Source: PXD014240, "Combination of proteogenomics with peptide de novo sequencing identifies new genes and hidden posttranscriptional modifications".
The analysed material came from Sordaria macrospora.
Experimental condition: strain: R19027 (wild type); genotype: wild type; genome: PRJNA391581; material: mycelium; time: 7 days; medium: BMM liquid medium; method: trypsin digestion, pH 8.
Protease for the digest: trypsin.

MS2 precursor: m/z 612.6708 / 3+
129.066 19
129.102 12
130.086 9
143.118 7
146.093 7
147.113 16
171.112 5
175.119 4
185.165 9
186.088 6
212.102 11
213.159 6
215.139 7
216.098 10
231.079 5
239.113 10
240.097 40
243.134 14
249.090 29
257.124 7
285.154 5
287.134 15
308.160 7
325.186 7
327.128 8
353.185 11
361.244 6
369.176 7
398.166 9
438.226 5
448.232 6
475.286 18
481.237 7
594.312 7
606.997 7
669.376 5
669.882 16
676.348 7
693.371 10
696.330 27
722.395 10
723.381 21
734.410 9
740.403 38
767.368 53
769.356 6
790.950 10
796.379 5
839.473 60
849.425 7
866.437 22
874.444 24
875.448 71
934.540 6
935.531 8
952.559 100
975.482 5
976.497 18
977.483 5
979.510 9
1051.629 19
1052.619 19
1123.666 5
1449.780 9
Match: QQLETNAVLVQHNTLK
Posterior probability: 99%
Modified residues: none | Elemental formula: C79H134N24O26 | Theoretical neutral mass: 1834.9901 Da | Precursor mass error: +0.3 ppm | Intensity explained: 63% | Cleavages seen: 9 of 15 | Protein: Uncharacterized protein (SMACR_01306, A0A8S8ZXV2) | Position in protein: 1133-1148 | Protein's organism: Sordaria macrospora | Measured neutral mass: 1834.991 Da | Residues the ladder does not order: L3-E4, T5-A7, Q11-H12, T14-L15
Assignments: y8 952.559, y7 839.473, b7-H2O 767.368, b2-NH3 240.097, y6 740.403, b6-H2O 696.330, b8-H2O 866.437, y6-NH3 723.381, y9 1051.629, y4 475.286, y1 147.113, int TNA 287.134, int LE 243.134, y1-H2O 129.102, b3-NH3 353.185, int TN 216.098, y6-H2O 722.395, b2-H2O 239.113, y1-NH3 130.086, y13-NH3 1449.780, int VL-CO 185.165, y8-NH3 935.531, b2 257.124, b4-H2O 481.237, int TL 215.139, int AV-CO 143.118, p-NH3 3+ 606.997, int VL 213.159, y8-H2O 934.540, y3 361.244, int NA 186.088, y12 2+ 669.376, int AV 171.112, int NAV 285.154